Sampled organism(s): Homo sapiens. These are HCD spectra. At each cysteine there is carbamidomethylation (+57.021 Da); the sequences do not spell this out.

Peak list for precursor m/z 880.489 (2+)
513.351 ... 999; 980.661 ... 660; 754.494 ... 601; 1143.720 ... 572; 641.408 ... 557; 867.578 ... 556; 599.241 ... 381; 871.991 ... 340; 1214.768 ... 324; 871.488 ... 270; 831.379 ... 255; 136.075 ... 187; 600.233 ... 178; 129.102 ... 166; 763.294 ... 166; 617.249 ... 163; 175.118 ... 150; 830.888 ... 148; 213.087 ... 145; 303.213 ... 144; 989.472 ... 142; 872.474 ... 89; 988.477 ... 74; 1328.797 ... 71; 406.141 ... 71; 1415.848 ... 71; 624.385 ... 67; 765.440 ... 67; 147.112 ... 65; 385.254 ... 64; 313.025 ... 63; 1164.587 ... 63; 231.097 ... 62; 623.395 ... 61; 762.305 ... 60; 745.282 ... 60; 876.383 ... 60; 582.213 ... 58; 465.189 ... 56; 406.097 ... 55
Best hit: ETNSNAYLLLQPIRK
Certainty: 0.99
Close rivals: none
Mods: none
Monoisotopic mass: 1758.9628 Da
Intensity explained: 86%
Bond coverage: 12 of 14
From protein: Prolyl 4-hydroxylase subunit alpha-3 (P4HA3, Q7Z4N8)
Position in protein: 325-339
Species: Homo sapiens
Neutral mass: 1758.963 Da
Residues the ladder does not order: E1-T2, P12-I13
Fragment assignments:
513.351 ... 999 y4; 980.661 ... 660 y8; 754.494 ... 601 y6; 1143.720 ... 572 y9; 641.408 ... 557 y5; 867.578 ... 556 y7; 599.241 ... 381 b6-H2O; 871.991 ... 340 p-H2O++ iso1; 1214.768 ... 324 y10; 871.488 ... 270 p-H2O++; 831.379 ... 255 unknown; 136.075 ... 187 Imm-Y; 600.233 ... 178 b6-NH3; 129.102 ... 166 y1-H2O; 763.294 ... 166 b7-NH3; 617.249 ... 163 b6; 175.118 ... 150 unknown; 830.888 ... 148 unknown; 213.087 ... 145 b2-H2O; 303.213 ... 144 y2; 989.472 ... 142 b9-NH3; 872.474 ... 89 unknown; 988.477 ... 74 b9-H2O; 1328.797 ... 71 y11; 406.141 ... 71 unknown; 1415.848 ... 71 y12; 624.385 ... 67 y5-NH3; 765.440 ... 67 y13++; 147.112 ... 65 y1; 385.254 ... 64 unknown; 313.025 ... 63 unknown; 1164.587 ... 63 unknown; 231.097 ... 62 b2; 623.395 ... 61 unknown; 762.305 ... 60 b7-H2O; 745.282 ... 60 unknown; 876.383 ... 60 b8-NH3; 582.213 ... 58 unknown; 465.189 ... 56 unknown; 406.097 ... 55 unknown